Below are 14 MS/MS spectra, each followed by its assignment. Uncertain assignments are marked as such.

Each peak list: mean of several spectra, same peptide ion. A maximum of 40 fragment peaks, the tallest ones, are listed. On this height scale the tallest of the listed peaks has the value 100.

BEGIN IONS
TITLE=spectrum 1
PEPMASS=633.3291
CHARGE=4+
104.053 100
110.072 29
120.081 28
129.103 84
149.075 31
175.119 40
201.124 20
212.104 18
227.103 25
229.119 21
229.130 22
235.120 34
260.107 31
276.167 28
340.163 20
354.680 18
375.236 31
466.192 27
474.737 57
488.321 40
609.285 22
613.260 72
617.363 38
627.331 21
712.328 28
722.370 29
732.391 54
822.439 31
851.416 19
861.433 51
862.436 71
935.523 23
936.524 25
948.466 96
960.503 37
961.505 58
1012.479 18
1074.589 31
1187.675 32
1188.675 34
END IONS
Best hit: LKPGLDSIHYEILPGGQVFMC(cam)R [60%]
Identified fragments: 104.053 [M immonium], 110.072 [H immonium], 120.081 [F immonium], 175.119 [y1], 212.104 [internal PGG], 340.163 [internal PGGQ], 466.192 [y3], 613.260 [y4], 627.331 [b11^2], 712.328 [y5]

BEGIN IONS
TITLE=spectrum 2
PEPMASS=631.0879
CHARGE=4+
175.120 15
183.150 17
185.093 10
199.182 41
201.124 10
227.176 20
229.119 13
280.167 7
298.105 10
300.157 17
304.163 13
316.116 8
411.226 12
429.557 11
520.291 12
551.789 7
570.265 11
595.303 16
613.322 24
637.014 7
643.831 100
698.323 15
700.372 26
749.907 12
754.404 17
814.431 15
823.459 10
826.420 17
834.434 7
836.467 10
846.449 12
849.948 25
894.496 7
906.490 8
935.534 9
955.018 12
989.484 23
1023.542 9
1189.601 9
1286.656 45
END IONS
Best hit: LLEADAPLAEVLPSIYKQHEER [99%]
Share of listed intensity explained: 86% | Bond coverage: 16 of 21
Identified fragments: 175.120 [y1], 185.093 [internal PS], 199.182 [a2], 201.124 [internal SI], 227.176 [b2], 229.119 [internal EV], 298.105 [internal EAD-18], 300.157 [internal AEV], 304.163 [y2], 316.116 [internal EAD], 411.226 [internal PLAE], 429.557 [y10^3], 551.789 [y8^2], 570.265 [y4], 595.303 [y9^2], 613.322 [b6], 637.014 [y16^3], 643.831 [y10^2], 698.323 [y5], 700.372 [y11^2], 749.907 [y12^2], 814.431 [y13^2], 823.459 [b8], 826.420 [y6], 849.948 [y14^2], 894.496 [b9], 906.490 [y15^2], 955.018 [y16^2], 989.484 [y7], 1023.542 [b10], 1189.601 [y9], 1286.656 [y10]

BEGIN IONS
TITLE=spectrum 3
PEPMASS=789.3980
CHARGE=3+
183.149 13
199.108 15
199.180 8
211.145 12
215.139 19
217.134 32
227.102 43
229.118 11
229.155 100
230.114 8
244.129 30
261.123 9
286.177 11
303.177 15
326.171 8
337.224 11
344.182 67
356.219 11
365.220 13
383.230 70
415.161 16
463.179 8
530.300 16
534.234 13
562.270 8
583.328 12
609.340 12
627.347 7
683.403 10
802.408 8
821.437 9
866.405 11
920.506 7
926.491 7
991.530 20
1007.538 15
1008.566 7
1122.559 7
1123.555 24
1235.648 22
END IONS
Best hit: LLEDVILPSYDELSTM(ox)LDQR [60%]
Identified fragments: 199.180 [a2], 303.177 [y2], 356.219 [b3], 683.403 [b6], 802.408 [y7-64], 866.405 [y7]

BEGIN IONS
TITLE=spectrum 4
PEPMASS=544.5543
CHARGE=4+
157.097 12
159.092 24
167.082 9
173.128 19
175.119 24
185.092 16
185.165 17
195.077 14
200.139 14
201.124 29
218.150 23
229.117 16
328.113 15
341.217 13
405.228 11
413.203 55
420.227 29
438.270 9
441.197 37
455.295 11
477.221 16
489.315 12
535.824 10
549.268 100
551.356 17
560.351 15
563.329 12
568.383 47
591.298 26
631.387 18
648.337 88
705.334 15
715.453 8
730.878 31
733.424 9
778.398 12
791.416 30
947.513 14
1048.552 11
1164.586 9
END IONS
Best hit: KVLNIFPSIDTGVC(cam)AASVRK [90%]
Share of listed intensity explained: 33% | Bond coverage: 9 of 19 | Taxon: Escherichia coli
Identified fragments: 341.217 [internal LNI], 413.203 [internal PSID], 438.270 [b4-17], 455.295 [b4], 489.315 [y4], 551.356 [b5-17], 560.351 [y5], 568.383 [b5], 631.387 [y6], 715.453 [b6], 730.878 [y14^2], 791.416 [y7], 947.513 [y9], 1048.552 [y10]

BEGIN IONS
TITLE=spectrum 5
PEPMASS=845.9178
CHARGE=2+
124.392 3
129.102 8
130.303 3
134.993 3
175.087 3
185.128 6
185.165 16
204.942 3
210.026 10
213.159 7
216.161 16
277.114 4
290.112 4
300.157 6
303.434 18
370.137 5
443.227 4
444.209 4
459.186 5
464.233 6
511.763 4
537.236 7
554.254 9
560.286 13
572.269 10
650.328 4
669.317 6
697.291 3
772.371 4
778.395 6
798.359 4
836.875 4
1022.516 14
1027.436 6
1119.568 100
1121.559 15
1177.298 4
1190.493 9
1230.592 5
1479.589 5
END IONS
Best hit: LADGSQPPFGASVTSEK [99%]
Share of listed intensity explained: 55% | Bond coverage: 8 of 16
Identified fragments: 129.102 [y1-18], 185.128 [b2], 300.157 [b3], 444.209 [b5], 464.233 [y4], 511.763 [y10^2], 554.254 [b6-18], 560.286 [y11^2], 572.269 [b6], 650.328 [y6], 669.317 [b7], 778.395 [y8], 1022.516 [y10], 1119.568 [y11], 1230.592 [y12-17]

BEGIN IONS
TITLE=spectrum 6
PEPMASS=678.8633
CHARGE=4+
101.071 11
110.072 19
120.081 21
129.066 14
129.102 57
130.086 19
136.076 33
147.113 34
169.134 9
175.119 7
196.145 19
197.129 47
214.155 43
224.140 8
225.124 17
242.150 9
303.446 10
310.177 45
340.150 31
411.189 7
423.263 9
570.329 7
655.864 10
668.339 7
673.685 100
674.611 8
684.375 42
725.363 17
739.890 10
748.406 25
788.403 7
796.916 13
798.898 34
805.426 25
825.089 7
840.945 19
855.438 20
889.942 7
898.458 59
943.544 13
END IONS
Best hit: KISNGEGVERVFQTHSPVVDSISVK [60%]
Identified fragments: 101.071 [Q immonium], 110.072 [H immonium], 120.081 [F immonium], 129.102 [y1-18], 130.086 [y1-17], 147.113 [y1], 668.339 [b7-18], 674.611 [precursor-17^4], 943.544 [y9]

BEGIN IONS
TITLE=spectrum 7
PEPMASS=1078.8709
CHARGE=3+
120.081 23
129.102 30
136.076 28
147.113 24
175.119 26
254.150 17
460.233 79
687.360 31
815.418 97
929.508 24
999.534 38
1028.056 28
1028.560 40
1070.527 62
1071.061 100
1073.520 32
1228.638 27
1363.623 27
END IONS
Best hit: LGEDRSM(ox)DVETISTGSLSLDIALGAGGLPMGR [60%]
Identified fragments: 175.119 [y1], 460.233 [y4], 687.360 [y7], 815.418 [y9], 999.534 [y11]

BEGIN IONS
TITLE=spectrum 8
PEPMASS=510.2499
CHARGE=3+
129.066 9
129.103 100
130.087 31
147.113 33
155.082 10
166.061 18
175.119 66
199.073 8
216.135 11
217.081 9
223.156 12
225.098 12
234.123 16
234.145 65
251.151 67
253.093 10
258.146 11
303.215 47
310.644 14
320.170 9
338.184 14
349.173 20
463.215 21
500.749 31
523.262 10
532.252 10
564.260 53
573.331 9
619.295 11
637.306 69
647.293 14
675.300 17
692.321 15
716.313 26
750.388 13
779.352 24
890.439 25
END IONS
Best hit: LHSQGNLSQTNN(deam)SK [95%]
Share of listed intensity explained: 67% | Bond coverage: 12 of 13 | Taxon: Escherichia coli
Identified fragments: 129.103 [y1-18], 130.087 [y1-17], 147.113 [y1], 216.135 [y2-18], 223.156 [a2], 225.098 [internal HS], 234.145 [y2], 251.151 [b2], 310.644 [b6-17^2], 320.170 [b3-18], 338.184 [b3], 349.173 [y3], 463.215 [y4], 523.262 [b5], 532.252 [y10^2], 564.260 [y5], 619.295 [b6-18], 637.306 [b6], 675.300 [y6-17], 692.321 [y6], 750.388 [b7], 779.352 [y7]

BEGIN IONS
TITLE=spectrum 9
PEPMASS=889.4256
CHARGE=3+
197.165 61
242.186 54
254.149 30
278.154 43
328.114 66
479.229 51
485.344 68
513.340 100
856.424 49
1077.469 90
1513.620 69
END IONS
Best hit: KLSALPDDTLVC(cam)C(cam)AHEYTLSNMK [90%]
Share of listed intensity explained: 87% | Bond coverage: 6 of 22 | Taxon: Escherichia coli
Identified fragments: 242.186 [b2], 278.154 [y2], 328.114 [internal PDD], 479.229 [y4], 485.344 [a5], 513.340 [b5], 856.424 [y7], 1077.469 [y18^2], 1513.620 [y12]

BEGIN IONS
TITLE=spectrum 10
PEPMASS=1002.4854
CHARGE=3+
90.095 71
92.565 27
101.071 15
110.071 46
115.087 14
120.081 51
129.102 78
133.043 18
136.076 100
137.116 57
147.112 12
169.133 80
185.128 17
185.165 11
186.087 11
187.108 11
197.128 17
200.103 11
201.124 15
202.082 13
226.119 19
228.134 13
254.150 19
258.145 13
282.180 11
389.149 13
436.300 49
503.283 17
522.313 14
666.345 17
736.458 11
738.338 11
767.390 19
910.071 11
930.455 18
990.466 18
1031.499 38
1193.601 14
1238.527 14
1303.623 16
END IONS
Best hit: KTGC(cam)LVCLDSC(cam)PVGIVSNATYTYGAVEK [90%]
Share of listed intensity explained: 38% | Bond coverage: 8 of 27 | Taxon: Escherichia coli
Identified fragments: 129.102 [y1-18], 133.043 [C(cam) immonium], 136.076 [Y immonium], 147.112 [y1], 228.134 [internal GAV], 254.150 [internal PVG], 258.145 [y2-18], 503.283 [y5], 666.345 [y6], 767.390 [y7], 930.455 [y8], 990.466 [b9], 1031.499 [y9], 1303.623 [y12]

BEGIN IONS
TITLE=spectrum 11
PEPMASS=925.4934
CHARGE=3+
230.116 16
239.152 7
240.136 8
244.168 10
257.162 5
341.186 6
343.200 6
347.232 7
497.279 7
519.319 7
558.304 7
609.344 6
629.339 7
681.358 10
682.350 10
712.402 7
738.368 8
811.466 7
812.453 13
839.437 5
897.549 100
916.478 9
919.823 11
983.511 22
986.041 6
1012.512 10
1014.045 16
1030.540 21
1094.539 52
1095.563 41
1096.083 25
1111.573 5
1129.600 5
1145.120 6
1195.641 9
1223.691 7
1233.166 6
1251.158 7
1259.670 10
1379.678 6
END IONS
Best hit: KQQTVYGPLMEYIADNRIHAVSIK [90%]
Share of listed intensity explained: 33% | Bond coverage: 9 of 23 | Taxon: Escherichia coli
Identified fragments: 239.152 [b2-18], 240.136 [b2-17], 257.162 [b2], 347.232 [y3], 519.319 [y9^2], 629.339 [b11-18^2], 919.823 [precursor-17^3], 1014.045 [y18^2], 1095.563 [y19^2], 1096.083 [y19^2 isotope], 1129.600 [b19^2], 1145.120 [y20^2], 1195.641 [y21^2], 1223.691 [y11], 1251.158 [y22-17^2], 1259.670 [y22^2]

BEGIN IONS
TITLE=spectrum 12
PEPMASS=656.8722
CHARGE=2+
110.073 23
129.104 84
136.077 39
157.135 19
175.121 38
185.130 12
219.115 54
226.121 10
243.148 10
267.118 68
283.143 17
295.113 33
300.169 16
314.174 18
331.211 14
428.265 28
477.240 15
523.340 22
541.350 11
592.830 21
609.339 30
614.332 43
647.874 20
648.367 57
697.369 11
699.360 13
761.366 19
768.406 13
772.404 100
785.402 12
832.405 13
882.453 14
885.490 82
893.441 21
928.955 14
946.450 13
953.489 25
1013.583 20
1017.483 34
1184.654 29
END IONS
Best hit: KGNKLYSTVFR [99%]
Share of listed intensity explained: 48% | Bond coverage: 6 of 10 | Taxon: Escherichia coli
Identified fragments: 136.077 [Y immonium], 175.121 [y1], 243.148 [internal NK], 283.143 [b3-17], 300.169 [b3], 428.265 [b4], 523.340 [b5-18], 541.350 [b5], 592.830 [y10^2], 609.339 [y5], 647.874 [precursor-18^2], 648.367 [precursor-17^2], 772.404 [y6], 885.490 [y7], 1013.583 [y8], 1184.654 [y10]

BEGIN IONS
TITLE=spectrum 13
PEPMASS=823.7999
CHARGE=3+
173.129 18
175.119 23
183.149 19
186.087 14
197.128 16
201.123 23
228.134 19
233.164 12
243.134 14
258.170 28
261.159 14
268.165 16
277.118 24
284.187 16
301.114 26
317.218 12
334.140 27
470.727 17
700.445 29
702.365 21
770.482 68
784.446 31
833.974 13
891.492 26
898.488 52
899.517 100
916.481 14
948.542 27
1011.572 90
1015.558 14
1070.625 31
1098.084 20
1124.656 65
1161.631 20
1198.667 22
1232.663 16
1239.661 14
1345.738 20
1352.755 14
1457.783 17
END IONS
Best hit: KLTETEPVIIFEGIEAPATLGLK [90%]
Share of listed intensity explained: 54% | Bond coverage: 9 of 22 | Taxon: Escherichia coli
Identified fragments: 197.128 [internal PV], 233.164 [internal IF-28], 243.134 [internal IE], 261.159 [internal IF], 277.118 [internal FE], 317.218 [y3], 334.140 [internal FEG], 702.365 [b6], 770.482 [y8], 898.488 [b8], 899.517 [y9], 1011.572 [b9], 1124.656 [b10], 1198.667 [y12], 1345.738 [y13], 1457.783 [b13]

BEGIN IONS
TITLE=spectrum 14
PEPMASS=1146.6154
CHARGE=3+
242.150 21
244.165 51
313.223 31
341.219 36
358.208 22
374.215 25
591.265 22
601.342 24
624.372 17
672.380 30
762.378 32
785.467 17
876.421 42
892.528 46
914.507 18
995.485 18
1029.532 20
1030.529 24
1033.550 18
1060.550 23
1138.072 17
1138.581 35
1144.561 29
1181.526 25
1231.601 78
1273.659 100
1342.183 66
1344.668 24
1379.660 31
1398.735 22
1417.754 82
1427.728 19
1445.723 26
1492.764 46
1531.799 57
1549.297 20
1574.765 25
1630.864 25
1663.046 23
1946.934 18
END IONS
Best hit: LAGVISTIHPTLDYAGFDRVDIVVEAVVENPK [90%]
Share of listed intensity explained: 49% | Bond coverage: 9 of 31 | Taxon: Escherichia coli
Identified fragments: 242.150 [b3], 244.165 [y2], 313.223 [a4], 341.219 [b4], 358.208 [y3], 624.372 [b7-18], 892.528 [b9], 1060.550 [y19^2], 1273.659 [y23^2], 1342.183 [y24^2], 1398.735 [y25^2], 1417.754 [b27-18^2], 1492.764 [y27^2], 1531.799 [b29-18^2], 1549.297 [y28^2]

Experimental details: The sample was taken from Escherichia coli. Method used for fragmentation: HCD.